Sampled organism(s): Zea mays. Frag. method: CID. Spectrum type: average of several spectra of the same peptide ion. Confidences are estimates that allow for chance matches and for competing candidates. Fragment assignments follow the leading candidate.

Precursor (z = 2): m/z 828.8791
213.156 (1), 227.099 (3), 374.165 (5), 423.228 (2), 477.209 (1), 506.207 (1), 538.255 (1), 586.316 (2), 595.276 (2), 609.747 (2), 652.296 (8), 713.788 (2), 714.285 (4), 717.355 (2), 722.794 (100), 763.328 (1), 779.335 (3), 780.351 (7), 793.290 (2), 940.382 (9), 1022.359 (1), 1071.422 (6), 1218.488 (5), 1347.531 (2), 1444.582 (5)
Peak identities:
423.228,y3
538.255,y4
595.276,y5
652.296,y6
780.351,y7
940.382,y8
1071.422,y9
1218.488,y10
609.747,y10 2+
1347.531,y11
1444.582,y12
722.794,y12 2+
779.335,y13 2+
213.156,b2
586.316,b5
717.355,b6
763.328,y7-NH3
713.788,y12-H2O 2+
714.285,y12-NH3 2+
227.099,internal PE
374.165,internal PEF
793.290,internal PEFMC[+57.0215]Q
Match: VIPEFMC[+57.0215]QGGDFTR
ID confidence: 0.99
Molecular formula: C72H109N19O22S2
Calculated monoisotopic mass: 1655.7436 Da
From protein: Peptidyl-prolyl cis-trans isomerase (CYP, P21569)
Protein's organism: Zea mays
Order not fixed by the main ion series: F12-R14